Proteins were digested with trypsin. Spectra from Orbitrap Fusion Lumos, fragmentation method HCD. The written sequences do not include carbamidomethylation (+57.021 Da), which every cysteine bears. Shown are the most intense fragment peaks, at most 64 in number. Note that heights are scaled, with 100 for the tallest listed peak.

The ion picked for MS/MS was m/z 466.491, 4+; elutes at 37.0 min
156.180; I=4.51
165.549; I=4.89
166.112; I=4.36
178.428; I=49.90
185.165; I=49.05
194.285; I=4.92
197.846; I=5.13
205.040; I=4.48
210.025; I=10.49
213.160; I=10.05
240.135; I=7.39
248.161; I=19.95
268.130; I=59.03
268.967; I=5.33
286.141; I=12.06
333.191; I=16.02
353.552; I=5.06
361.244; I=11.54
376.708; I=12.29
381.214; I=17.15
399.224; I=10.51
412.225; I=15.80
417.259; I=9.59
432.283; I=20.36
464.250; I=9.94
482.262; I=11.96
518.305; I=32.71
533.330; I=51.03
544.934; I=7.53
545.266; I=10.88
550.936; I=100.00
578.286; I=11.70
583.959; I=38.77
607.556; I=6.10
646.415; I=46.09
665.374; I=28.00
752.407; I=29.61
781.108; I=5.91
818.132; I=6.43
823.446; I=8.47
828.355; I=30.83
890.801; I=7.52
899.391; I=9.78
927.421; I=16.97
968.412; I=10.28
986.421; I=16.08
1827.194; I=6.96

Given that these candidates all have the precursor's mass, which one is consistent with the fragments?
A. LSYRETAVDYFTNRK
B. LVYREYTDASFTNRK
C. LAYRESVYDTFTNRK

B
b and y ions matched: 5 for A, 11 for B and 5 for C.

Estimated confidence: very strong, 99%
Annotation:
a2 185.17
b2 213.16
y5^2+ 333.19
y6^2+ 376.71
y7^2+ 412.23
y3 417.26
y4 518.31
y13^3+ 550.94
y14^3+ 583.96
y5 665.37
y6 752.41
y7 823.45